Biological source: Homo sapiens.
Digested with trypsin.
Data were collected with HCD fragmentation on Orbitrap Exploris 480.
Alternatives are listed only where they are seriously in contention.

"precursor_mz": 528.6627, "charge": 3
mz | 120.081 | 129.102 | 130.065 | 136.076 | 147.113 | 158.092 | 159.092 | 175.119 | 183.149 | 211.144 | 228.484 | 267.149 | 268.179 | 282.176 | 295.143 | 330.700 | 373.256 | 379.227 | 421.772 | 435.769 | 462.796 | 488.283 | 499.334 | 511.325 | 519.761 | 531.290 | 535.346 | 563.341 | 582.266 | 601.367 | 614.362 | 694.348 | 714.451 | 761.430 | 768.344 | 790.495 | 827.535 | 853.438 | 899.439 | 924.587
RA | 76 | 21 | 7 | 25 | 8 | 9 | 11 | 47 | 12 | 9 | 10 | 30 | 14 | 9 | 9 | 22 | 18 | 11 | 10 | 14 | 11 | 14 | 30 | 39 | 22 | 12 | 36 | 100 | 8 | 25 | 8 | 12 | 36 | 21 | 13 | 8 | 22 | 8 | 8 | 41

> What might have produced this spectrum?
VLRGHPPLLLDVVR, 99%

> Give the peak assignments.
158.092 = y1-NH3, 175.119 = y1, 183.149 = internal-PL-CO, 211.144 = internal-PL, 282.176 = b5++, 330.700 = b6++, 373.256 = y3, 379.227 = b7++, 435.769 = b8++, 462.796 = y8++, 488.283 = y4, 511.325 = y9++, 535.346 = a5, 563.341 = b5, 601.367 = y5, 714.451 = y6, 827.535 = y7, 924.587 = y8

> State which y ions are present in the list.
y1, y3, y4, y5, y6, y7, y8 and y9.

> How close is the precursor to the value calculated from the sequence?
Computed m/z 528.6630, giving -0.5 ppm error.

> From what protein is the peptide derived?
Peroxisomal membrane protein 11B (PEX11B, O96011), residues 200 to 213.